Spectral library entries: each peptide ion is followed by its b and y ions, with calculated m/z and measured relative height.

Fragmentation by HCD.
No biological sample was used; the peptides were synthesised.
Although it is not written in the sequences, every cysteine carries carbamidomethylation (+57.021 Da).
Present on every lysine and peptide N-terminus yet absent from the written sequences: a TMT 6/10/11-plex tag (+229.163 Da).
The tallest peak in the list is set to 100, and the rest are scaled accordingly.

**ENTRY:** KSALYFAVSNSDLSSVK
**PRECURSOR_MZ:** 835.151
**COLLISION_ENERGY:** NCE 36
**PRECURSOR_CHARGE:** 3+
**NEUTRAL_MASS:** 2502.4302
294.22 <1> "b1++"
337.73 <2> "b2++"
373.25 <13> "b3++"
376.28 <36> "y1"
429.79 <28> "b4++"
475.34 <14> "y2"
511.33 <60> "b5++"
562.38 <24> "y3"
584.86 <72> "b6++"
587.43 <4> "b1"
620.38 <100> "b7++"
649.41 <41> "y4"
669.91 <29> "b8++"
674.46 <2> "b2"
713.43 <12> "b9++"
745.50 <6> "b3"
762.49 <21> "y5"
770.45 <5> "b10++"
813.97 <2> "b11++"
858.58 <10> "b4"
871.48 <15> "b12++"
877.52 <13> "y6"
928.02 <2> "b13++"
964.55 <13> "y7"
971.54 <1> "b14++"
1021.64 <13> "b5"
1078.59 <10> "y8"
1165.63 <23> "y9"
1168.71 <9> "b6"
1239.75 <12> "b7"
1264.69 <5> "y10"
1335.73 <3> "y11"
1338.82 <5> "b8"
1425.85 <1> "b9"
1482.80 <2> "y12"

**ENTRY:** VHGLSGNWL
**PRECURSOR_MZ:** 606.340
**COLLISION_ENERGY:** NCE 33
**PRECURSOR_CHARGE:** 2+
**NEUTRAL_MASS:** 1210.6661
132.10 <1> "y1"
318.18 <17> "y2"
318.71 <9> "b4++"
329.24 <12> "b1"
362.22 <14> "b5++"
390.73 <17> "b6++"
447.75 <100> "b7++"
466.30 <20> "b2"
523.32 <17> "b3"
540.79 <33> "b8++"
576.28 <1> "y5"
636.40 <27> "b4"
723.44 <9> "b5"
780.46 <13> "b6"
894.50 <72> "b7"
1080.58 <2> "b8"

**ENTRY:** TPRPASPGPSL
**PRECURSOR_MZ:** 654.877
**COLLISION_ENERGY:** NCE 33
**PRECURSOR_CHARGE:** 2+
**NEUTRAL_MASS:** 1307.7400
219.13 <7> "y2"
316.19 <51> "y3"
331.22 <89> "b1"
373.21 <8> "y4"
376.73 <7> "b5++"
420.25 <34> "b6++"
468.78 <6> "b7++"
470.26 <100> "y5"
497.29 <18> "b8++"
545.81 <20> "b9++"
557.29 <14> "y6"
584.37 <11> "b3"
589.33 <71> "b10++"
725.38 <13> "y8"
752.46 <7> "b5"
839.49 <34> "b6"
978.54 <94> "y10"
993.57 <23> "b8"

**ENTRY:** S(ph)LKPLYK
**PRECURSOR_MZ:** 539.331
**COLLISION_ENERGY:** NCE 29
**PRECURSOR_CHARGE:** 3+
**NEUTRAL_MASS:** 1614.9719
397.17 <1> "b1"
434.26 <12> "b3++"
539.34 <100> "y2"
553.87 <1> "y5++"
610.41 <2> "y6++"
749.48 <4> "y4"

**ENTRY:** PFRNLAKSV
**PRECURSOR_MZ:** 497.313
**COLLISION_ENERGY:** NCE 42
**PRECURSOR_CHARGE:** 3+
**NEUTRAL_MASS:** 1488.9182
118.09 <16> "y1"
205.12 <25> "y2"
315.70 <62> "b3++"
372.72 <36> "b4++"
464.78 <13> "b6++"
474.29 <81> "b2"
562.38 <91> "y3"
582.36 <12> "y8++"
630.39 <13> "b3"
633.41 <100> "y4"
744.44 <8> "b4"
746.50 <30> "y5"
857.52 <7> "b5"
860.54 <25> "y6"
928.56 <34> "b6"

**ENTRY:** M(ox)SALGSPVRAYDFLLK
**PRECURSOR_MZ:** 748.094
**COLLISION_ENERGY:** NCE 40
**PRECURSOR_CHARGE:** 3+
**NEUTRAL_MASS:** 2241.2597
376.28 <100> "y1"
377.21 <5> "b1"
464.24 <3> "b2"
489.36 <60> "y2"
535.27 <8> "b3"
572.82 <1> "b9++"
602.44 <27> "y3"
627.87 <4> "y8++"
648.36 <6> "b4"
677.41 <3> "y9++"
705.38 <7> "b5"
725.93 <20> "y10++"
749.51 <91> "y4"
769.45 <5> "y11++"
792.41 <14> "b6"
797.96 <16> "y12++"
854.50 <11> "y13++"
864.54 <25> "y5"
890.02 <48> "y14++"
933.54 <37> "y15++"
988.53 <4> "b8"
1027.60 <20> "y6"
1098.64 <22> "y7"
1867.00 <11> "b15"

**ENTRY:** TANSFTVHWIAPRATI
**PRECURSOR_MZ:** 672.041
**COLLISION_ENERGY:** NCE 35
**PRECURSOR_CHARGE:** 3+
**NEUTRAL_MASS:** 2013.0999
132.10 <3> "y1"
233.15 <3> "y2"
331.22 <4> "b1"
402.26 <6> "b2"
516.30 <17> "b3"
532.80 <28> "y9++"
544.29 <58> "b8++"
557.34 <33> "y5"
582.34 <3> "y10++"
603.33 <38> "b4"
628.38 <72> "y6"
637.33 <19> "b9++"
693.87 <6> "b10++"
729.39 <9> "b11++"
741.46 <100> "y7"
750.40 <29> "b5"
851.45 <67> "b6"
927.54 <95> "y8"
950.51 <59> "b7"
1064.60 <28> "y9"
1087.57 <4> "b8"
1163.67 <4> "y10"
1264.72 <2> "y11"

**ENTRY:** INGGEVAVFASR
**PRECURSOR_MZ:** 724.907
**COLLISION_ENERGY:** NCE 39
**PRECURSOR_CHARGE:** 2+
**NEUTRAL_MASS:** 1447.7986
175.12 <83> "y1"
262.15 <16> "y2"
333.19 <17> "y3"
343.25 <78> "b1"
457.30 <31> "b2"
480.26 <22> "y4"
514.32 <9> "b3"
571.34 <13> "b4"
579.32 <11> "y5"
650.36 <18> "y6"
700.38 <100> "b5"
749.43 <38> "y7"
799.45 <61> "b6"
870.49 <100> "b7"
878.47 <5> "y8"
935.49 <10> "y9"
969.56 <47> "b8"
992.52 <30> "y10"
1106.56 <78> "y11"
1116.63 <12> "b9"
1187.66 <6> "b10"

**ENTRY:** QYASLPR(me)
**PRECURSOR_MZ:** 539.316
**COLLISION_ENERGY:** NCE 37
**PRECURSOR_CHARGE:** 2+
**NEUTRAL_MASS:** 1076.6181
189.13 <42> "y1"
286.19 <21> "y2"
358.23 <59> "b1"
399.27 <6> "y3"
486.30 <12> "y4"
521.29 <25> "b2"
557.34 <23> "y5"
592.33 <32> "b3"
679.36 <100> "b4"
720.40 <47> "y6"
792.45 <65> "b5"
889.50 <4> "b6"